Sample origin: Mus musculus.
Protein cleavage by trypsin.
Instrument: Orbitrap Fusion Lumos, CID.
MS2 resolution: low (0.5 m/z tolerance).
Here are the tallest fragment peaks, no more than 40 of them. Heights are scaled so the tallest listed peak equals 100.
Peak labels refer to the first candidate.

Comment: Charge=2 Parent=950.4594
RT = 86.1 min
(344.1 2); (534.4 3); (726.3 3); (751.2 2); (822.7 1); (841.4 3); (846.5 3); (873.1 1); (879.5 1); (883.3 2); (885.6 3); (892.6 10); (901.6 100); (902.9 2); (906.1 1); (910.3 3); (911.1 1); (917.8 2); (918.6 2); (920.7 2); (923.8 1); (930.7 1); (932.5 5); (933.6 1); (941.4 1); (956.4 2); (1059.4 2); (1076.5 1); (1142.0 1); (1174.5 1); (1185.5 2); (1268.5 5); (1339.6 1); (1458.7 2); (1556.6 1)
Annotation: 534.4 y3, 344.1 b1, 726.3 b5, 841.4 b6, 956.4 b7, 1185.5 b10, 846.5 y7-H3PO4, 1076.5 y9-H3PO4, 1458.7 y13-H3PO4, 1268.5 b11-H3PO4, 1339.6 b12-H3PO4, 901.6 precursor-H3PO4²⁺
Peptide matches:
  [+229.1629]-NPLGDDDASAT[+79.9663]ASK[+229.1629] (confidence 85%)
  [+229.1629]-NPLGDDDAS[+79.9663]ATASK[+229.1629] (confidence 10%)
Modified residues: a TMT 6/10/11-plex tag on the N-terminus, phosphorylation on T11 and a TMT 6/10/11-plex tag on K14
Monoisotopic mass: 1898.9028 Da
Matched intensity: 73%
From protein: Rhodopsin (Rho, P15409)
Residues: 326-339
Precursor neutral mass: 1898.904 Da
Order taken from the database: P2-D5, A8-A10, A12-K14